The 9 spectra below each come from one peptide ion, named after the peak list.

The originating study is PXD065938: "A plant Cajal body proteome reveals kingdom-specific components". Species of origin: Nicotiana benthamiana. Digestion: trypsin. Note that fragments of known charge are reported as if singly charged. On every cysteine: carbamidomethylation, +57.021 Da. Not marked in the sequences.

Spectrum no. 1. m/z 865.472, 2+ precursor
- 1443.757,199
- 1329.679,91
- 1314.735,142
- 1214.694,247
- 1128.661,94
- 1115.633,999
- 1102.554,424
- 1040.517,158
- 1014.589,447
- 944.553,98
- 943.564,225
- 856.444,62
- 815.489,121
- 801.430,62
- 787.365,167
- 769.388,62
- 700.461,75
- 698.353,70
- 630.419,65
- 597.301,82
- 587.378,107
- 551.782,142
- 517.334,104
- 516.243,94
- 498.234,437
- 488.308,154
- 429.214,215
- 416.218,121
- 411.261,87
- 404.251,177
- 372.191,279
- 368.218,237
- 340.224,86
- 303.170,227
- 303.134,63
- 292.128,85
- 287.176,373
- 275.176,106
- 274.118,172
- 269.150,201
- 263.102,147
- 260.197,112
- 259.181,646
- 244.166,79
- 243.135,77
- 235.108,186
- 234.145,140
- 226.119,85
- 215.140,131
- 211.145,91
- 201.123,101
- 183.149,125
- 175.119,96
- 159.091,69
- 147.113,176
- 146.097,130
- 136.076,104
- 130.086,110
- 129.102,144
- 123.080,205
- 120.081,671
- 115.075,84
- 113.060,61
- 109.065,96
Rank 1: (pyro)-QIFGSVTAQDLVDIIK (prob. 99%)
Molecular formula: C79H128N18O25
Bond coverage: 11 of 15
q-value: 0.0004
Neutral mass: 1728.929 Da
Order not fixed by the main ion series: Q1-F3, A8-Q9, D13-I14
Peak labels: 147.11: y1, 260.20: y2, 488.31: y4, 587.38: y5, 700.46: y6, 815.49: y7, 1014.59: y9, 1115.63: y10, 1214.69: y11, 372.19: b3, 429.21: b4, 516.24: b5, 129.10: y1-H2O, 130.09: y1-NH3, 498.23: b5-H2O, 597.30: b6-H2O, 698.35: b7-H2O, 769.39: b8-H2O, 201.12: int. VT, 274.12: int. FGS-H2O, 292.13: int. FGS, 120.08: imm. F

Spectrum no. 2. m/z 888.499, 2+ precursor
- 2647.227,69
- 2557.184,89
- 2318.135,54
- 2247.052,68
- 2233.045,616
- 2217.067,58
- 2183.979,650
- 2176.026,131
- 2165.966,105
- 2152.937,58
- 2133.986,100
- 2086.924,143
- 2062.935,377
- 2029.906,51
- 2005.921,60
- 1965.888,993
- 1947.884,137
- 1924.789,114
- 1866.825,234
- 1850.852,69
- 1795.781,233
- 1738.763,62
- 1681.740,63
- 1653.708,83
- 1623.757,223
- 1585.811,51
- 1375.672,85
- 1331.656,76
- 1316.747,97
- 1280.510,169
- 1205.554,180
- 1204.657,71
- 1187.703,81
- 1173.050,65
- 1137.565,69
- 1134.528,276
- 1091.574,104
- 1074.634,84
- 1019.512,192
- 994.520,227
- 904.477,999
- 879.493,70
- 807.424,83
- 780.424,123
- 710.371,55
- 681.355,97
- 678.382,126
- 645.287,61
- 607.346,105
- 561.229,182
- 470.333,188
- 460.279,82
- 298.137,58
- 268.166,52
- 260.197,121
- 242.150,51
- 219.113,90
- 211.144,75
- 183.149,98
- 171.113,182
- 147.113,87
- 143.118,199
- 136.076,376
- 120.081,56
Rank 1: AFLQELNTFEIPLLK (prob. 90%)
Molecular formula: C85H134N18O23
Bond coverage: 6 of 14
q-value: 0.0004
Neutral mass: 1774.983 Da
Order not fixed by the main ion series: A1-F2, L3-Q4, L6-I11, P12-L13
Peak labels: 147.11: y1, 260.20: y2, 470.33: y4, 1187.70: y10, 1316.75: y11, 219.11: b2, 879.49: p-H2O²⁺, 120.08: imm. F

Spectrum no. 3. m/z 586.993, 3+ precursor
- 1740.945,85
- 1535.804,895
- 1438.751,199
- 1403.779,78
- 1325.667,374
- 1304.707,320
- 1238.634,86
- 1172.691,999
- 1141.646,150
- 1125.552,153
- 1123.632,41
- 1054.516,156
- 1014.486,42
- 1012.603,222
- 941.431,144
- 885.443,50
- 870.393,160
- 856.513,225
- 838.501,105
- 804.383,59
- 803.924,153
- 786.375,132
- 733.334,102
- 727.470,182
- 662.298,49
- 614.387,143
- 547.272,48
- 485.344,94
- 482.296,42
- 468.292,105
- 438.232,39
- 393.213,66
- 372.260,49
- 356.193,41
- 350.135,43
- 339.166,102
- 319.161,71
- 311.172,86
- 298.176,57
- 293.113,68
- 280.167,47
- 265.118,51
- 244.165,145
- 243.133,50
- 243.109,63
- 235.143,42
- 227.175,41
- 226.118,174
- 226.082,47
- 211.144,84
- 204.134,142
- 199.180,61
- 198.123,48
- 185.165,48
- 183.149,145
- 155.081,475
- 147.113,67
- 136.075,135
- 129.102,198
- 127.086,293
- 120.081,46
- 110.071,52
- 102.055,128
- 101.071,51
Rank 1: QNLVYEGVELELKPK (prob. 99%)
Molecular formula: C80H131N19O25
Bond coverage: 13 of 14
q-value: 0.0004
From protein: La protein 1 (LOC104231377, A0A1U7WRV8)
Protein positions: 176-190
Neutral mass: 1757.957 Da
Order not fixed by the main ion series: Q1-N2
Peak labels: 147.11: y1, 244.17: y2, 372.26: y3, 485.34: y4, 614.39: y5, 727.47: y6, 856.51: y7, 1012.60: y9, 1141.65: y10, 1304.71: y11, 1403.78: y12, 243.11: b2, 356.19: b3, 804.38: b7, 129.10: y1-H2O, 838.50: y7-H2O, 1123.63: y10-H2O, 226.08: b2-NH3, 339.17: b3-NH3, 438.23: b4-NH3, 786.38: b7-H2O, 885.44: b8-H2O, 1014.49: b9-H2O, 101.07: a1, 350.14: int. YEG, 102.06: imm. E, 136.08: imm. Y

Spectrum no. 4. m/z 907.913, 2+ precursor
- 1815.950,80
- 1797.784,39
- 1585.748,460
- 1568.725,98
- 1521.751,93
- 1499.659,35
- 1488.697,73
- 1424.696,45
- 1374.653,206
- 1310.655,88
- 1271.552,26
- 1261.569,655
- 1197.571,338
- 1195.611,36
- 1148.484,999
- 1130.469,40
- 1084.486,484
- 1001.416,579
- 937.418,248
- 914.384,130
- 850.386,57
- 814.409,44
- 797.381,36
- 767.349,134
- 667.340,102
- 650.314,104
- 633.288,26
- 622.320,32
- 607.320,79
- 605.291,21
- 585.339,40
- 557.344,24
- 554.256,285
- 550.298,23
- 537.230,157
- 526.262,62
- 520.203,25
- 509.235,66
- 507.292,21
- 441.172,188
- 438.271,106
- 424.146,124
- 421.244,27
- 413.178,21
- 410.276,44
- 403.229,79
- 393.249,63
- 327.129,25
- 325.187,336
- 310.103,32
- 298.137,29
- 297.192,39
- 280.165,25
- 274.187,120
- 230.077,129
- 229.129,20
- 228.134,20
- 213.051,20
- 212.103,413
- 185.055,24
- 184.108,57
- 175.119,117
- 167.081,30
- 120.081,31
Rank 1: DNPNLLFSM(ox)CGFEVR (prob. 99%)
Molecular formula: C78H119N21O25S2
Bond coverage: 13 of 14
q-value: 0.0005
Neutral mass: 1813.811 Da
Order not fixed by the main ion series: D1-N2
Peak labels: 175.12: y1, 274.19: y2, 403.23: y3, 550.30: y4, 607.32: y5, 767.35: y6, 914.38: y7, 1001.42: y8, 1148.48: y9, 1261.57: y10, 1374.65: y11, 1488.70: y12, 1585.75: y13, 230.08: b2, 327.13: b3, 441.17: b4, 554.26: b5, 667.34: b6, 814.41: b7, 850.39: y7-CH4SO, 937.42: y8-CH4SO, 1084.49: y9-CH4SO, 1130.47: y9-H2O, 1197.57: y10-CH4SO, 1310.66: y11-CH4SO, 1424.70: y12-CH4SO, 1521.75: y13-CH4SO, 1568.73: y13-NH3, 213.05: b2-NH3, 310.10: b3-NH3, 424.15: b4-NH3, 537.23: b5-NH3, 650.31: b6-NH3, 797.38: b7-NH3, 413.18: a4, 526.26: a5, 184.11: int. NP-CO, 212.10: int. NP, 228.13: int. NL, 325.19: int. PNL, 438.27: int. PNLL, 585.34: int. PNLLF, 120.08: imm. F

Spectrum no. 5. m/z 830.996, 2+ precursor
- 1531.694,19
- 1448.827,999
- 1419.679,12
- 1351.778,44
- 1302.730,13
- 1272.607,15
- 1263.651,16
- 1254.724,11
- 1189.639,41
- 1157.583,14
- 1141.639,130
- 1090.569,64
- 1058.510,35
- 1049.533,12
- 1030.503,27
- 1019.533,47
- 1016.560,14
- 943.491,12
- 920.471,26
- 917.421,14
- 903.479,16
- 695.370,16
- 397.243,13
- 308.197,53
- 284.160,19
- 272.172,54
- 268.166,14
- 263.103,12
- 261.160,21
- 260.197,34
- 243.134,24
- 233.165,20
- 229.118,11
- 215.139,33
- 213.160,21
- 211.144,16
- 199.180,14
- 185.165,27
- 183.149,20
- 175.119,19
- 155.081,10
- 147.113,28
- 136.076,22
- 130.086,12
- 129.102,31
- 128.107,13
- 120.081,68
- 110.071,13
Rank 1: VLPPLPCGLANVAVLK (prob. 90%)
Molecular formula: C77H133N19O19S
Bond coverage: 7 of 15
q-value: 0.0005
Neutral mass: 1659.977 Da
Order not fixed by the main ion series: V1-L2, P6-A13
Peak labels: 147.11: y1, 260.20: y2, 1141.64: y11, 1254.72: y12, 1351.78: y13, 1448.83: y14, 213.16: b2, 1302.73: b13, 129.10: y1-H2O, 130.09: y1-NH3, 185.17: a2, 183.15: int. LP-CO, 211.14: int. LP, 308.20: int. LPP

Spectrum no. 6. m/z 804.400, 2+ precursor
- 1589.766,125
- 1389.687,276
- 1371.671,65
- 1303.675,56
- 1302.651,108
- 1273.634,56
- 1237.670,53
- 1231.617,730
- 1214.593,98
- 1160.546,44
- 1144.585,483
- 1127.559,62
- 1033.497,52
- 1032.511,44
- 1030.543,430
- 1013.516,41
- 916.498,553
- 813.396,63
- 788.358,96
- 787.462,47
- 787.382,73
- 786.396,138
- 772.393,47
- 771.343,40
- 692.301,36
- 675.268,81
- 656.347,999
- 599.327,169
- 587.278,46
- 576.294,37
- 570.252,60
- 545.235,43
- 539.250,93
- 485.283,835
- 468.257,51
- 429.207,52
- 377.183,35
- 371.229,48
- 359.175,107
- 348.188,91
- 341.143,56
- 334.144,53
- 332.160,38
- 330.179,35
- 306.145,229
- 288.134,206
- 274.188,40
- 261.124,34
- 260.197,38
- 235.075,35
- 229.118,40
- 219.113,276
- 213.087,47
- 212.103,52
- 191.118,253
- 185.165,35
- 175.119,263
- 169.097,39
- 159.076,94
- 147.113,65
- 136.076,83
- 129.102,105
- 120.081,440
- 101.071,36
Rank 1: FASASNNLFGNPNVR (prob. 99%)
Molecular formula: C70H106N22O22
Bond coverage: 11 of 14
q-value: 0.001
Neutral mass: 1606.785 Da
Order not fixed by the main ion series: F1-A2, L8-F9, P12-N13
Peak labels: 175.12: y1, 274.19: y2, 485.28: y4, 599.33: y5, 656.35: y6, 916.50: y8, 1030.54: y9, 1144.59: y10, 1231.62: y11, 1302.65: y12, 1389.69: y13, 219.11: b2, 306.15: b3, 377.18: b4, 692.30: b7, 468.26: y4-NH3, 786.40: y7-NH3, 1013.52: y9-NH3, 1127.56: y10-NH3, 1214.59: y11-NH3, 1371.67: y13-H2O, 288.13: b3-H2O, 359.18: b4-H2O, 675.27: b7-NH3, 788.36: b8-NH3, 191.12: a2, 159.08: int. AS, 212.10: int. NP, 429.21: int. SNNL, 120.08: imm. F

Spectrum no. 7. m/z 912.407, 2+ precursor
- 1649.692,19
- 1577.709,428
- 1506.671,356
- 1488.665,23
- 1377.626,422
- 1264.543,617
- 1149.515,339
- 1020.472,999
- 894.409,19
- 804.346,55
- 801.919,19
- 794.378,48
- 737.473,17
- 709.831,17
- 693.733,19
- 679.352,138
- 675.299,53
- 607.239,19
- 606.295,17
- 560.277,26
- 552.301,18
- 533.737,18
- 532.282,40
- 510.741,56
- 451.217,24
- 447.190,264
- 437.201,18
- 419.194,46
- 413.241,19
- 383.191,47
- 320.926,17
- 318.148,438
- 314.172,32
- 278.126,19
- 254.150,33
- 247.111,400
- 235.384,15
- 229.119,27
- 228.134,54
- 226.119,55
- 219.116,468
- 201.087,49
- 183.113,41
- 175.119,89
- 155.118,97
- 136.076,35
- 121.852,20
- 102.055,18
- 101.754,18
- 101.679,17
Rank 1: M(ox)VAELDEPEDQNYVR (prob. 99%)
Molecular formula: C76H118N20O30S
Bond coverage: 9 of 14
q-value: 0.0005
From protein: magnesium chelatase (Chl H, O22435)
Protein positions: 1108-1122
Neutral mass: 1822.799 Da
Order not fixed by the main ion series: M1-V2, P8-E9, Q11-V14
Peak labels: 175.12: y1, 679.35: y5, 794.38: y6, 1020.47: y8, 510.74: y8²⁺, 1149.52: y9, 1264.54: y10, 1377.63: y11, 1506.67: y12, 1577.71: y13, 247.11: b2, 318.15: b3, 447.19: b4, 560.28: b5, 675.30: b6, 804.35: b7, 1649.69: b14, 1488.67: y12-H2O, 183.11: b2-CH4SO, 254.15: b3-CH4SO, 383.19: b4-CH4SO, 219.12: a2, 419.19: a4, 532.28: a5, 201.09: int. AE, 229.12: int. LD, 314.17: int. AEL, 413.24: int. VAEL, 102.06: imm. E, 136.08: imm. Y

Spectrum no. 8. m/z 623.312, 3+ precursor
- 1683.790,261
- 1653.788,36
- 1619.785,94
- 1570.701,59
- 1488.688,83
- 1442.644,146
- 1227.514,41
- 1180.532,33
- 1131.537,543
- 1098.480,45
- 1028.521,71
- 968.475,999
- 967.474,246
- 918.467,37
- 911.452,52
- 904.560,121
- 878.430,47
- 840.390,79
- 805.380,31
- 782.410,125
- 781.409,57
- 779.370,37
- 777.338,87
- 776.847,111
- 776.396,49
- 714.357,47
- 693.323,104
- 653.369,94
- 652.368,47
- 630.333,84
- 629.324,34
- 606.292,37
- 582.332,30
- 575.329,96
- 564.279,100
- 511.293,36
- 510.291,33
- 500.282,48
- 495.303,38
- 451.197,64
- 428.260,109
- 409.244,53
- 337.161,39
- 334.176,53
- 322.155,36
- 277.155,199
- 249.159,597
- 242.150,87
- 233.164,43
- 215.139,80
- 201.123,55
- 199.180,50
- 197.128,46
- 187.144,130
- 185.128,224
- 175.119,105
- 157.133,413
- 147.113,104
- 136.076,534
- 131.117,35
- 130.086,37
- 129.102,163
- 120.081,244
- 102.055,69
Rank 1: AILQSKEEEFELEM(ox)R (prob. 90%)
Molecular formula: C80H130N20O29S
Bond coverage: 11 of 14
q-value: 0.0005
Neutral mass: 1866.914 Da
Order not fixed by the main ion series: A1-I2, S5-K6
Peak labels: 175.12: y1, 322.16: y2, 451.20: y3, 564.28: y4, 693.32: y5, 840.39: y6, 1098.48: y8, 1227.51: y9, 1442.64: y11, 1570.70: y12, 1683.79: y13, 185.13: b2, 1028.52: b9, 500.28: y4-CH4SO, 629.32: y5-CH4SO, 776.40: y6-CH4SO, 776.85: y12-H2O²⁺, 777.34: y12-NH3²⁺, 1619.79: y13-CH4SO, 409.24: b4-NH3, 157.13: a2, 102.06: imm. E, 120.08: imm. F

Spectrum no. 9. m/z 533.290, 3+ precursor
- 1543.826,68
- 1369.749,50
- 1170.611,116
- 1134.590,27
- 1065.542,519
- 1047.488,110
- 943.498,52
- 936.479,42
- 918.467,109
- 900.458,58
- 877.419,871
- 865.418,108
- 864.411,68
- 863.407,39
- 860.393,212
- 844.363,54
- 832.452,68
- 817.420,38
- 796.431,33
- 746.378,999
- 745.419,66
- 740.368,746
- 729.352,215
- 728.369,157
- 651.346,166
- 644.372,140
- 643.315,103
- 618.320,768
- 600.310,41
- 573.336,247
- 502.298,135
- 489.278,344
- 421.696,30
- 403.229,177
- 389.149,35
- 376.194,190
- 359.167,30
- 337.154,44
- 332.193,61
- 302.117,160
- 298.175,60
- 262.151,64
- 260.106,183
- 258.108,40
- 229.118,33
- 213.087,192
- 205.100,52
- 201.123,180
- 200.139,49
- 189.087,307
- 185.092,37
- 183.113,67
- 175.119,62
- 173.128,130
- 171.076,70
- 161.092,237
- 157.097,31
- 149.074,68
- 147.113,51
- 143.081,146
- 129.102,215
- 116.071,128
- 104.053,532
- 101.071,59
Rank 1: EVAKPSGPSTAAVAGQK (prob. 90%)
Molecular formula: C68H116N20O24
Bond coverage: 10 of 16
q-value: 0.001
Neutral mass: 1596.848 Da
Order not fixed by the main ion series: E1-V2, A3-K4, P5-P8, G15-Q16
Peak labels: 147.11: y1, 332.19: y3, 403.23: y4, 502.30: y5, 573.34: y6, 644.37: y7, 745.42: y8, 832.45: y9, 1170.61: y13, 1369.75: y15, 229.12: b2, 129.10: y1-H2O, 651.35: b7-H2O, 936.48: b10-H2O, 201.12: a2, 101.07: imm. Q